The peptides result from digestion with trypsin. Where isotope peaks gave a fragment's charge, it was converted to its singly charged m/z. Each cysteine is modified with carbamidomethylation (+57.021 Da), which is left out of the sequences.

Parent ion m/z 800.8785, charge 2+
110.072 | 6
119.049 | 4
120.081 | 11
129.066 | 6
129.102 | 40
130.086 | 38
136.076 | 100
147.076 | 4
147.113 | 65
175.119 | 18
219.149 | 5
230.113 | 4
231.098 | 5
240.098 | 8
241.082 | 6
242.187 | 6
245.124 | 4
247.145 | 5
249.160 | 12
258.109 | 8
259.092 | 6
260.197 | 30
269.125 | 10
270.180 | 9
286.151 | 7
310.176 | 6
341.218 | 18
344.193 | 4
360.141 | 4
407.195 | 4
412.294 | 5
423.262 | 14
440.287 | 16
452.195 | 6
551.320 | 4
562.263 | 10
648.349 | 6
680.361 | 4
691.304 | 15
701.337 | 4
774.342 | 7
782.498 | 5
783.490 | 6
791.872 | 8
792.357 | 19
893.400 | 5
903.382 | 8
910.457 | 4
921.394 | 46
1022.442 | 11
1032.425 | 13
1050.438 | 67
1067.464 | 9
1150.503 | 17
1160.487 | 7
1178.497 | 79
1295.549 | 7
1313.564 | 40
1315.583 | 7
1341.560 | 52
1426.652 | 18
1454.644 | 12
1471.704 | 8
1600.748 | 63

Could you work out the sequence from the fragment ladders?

A neutral mass of 1599.742 Da follows from the precursor at m/z 800.8785 with charge 2+.

Reading from the C-terminal end, the y series starts at water plus a proton (19.018):
y1 147.113: +128.095 = K
y2 260.197: +113.084 = L/I
y3 423.262: +163.065 = Y
y4 551.320: +128.058 = Q
y5 680.361: +129.041 = E
y7 910.457: +230.096 = a gap, perhaps E + T, or M + V
y(n) 1471.704: +561.247 = an unread stretch
Difference between MH+ and the last y ion: 129.05 = E

b series (read from the N-terminus; start 1.007, a proton):
b2 286.151: +285.144 = a gap, perhaps E + R, or V + W
b4 562.263: +276.112 = a gap, perhaps E + F
b5 691.304: +129.041 = E
b6 792.357: +101.053 = T
b7 921.394: +129.037 = E
b8 1050.438: +129.044 = E
b9 1178.497: +128.059 = Q
b10 1341.560: +163.063 = Y
b11 1454.644: +113.084 = L/I
From: last b ion; to: whole peptide (MH+ - H2O); difference: 128.10 = K

Joining the ladders at b 286.151 and y 1471.704: 156.10 = R

These steps get as far as ER[276.112 Da]ETEEQYLK, leaving the gaps open. L = Leu or Ile.

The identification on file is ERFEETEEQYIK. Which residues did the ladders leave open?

Gap 276.112 -> FE (276.111)
Its calculated mass is 1599.742 Da, and the precursor gives 1599.742.

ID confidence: 0.99
Peak assignments: 136.076 -> immonium Y, 1178.497 -> b9, 1050.438 -> b8, 147.113 -> y1, 1600.748 -> precursor, 1341.560 -> b10, 921.394 -> b7, 129.102 -> y1-H2O, 1313.564 -> a10, 130.086 -> y1-NH3, 260.197 -> y2, 792.357 -> b6, 1426.652 -> a11, 1150.503 -> a9, 691.304 -> b5, 423.262 -> y3, 1032.425 -> b8-H2O, 1454.644 -> b11, 1022.442 -> a8, 120.081 -> immonium F, 269.125 -> b2-NH3, 562.263 -> b4, 791.872 -> precursor-H2O++, 903.382 -> b7-H2O, 240.098 -> int(EQ-H2O), 258.109 -> int(EQ), 1471.704 -> y11, 286.151 -> b2, 774.342 -> b6-H2O, 1160.487 -> b9-H2O, 259.092 -> int(EE), 241.082 -> int(EE-H2O), 242.187 -> y2-H2O, 452.195 -> b7-H2O++, 893.400 -> a7, 231.098 -> int(ET), 680.361 -> y5, 360.141 -> int(EET), 230.113 -> int(EQ-CO), 551.320 -> y4, 910.457 -> y7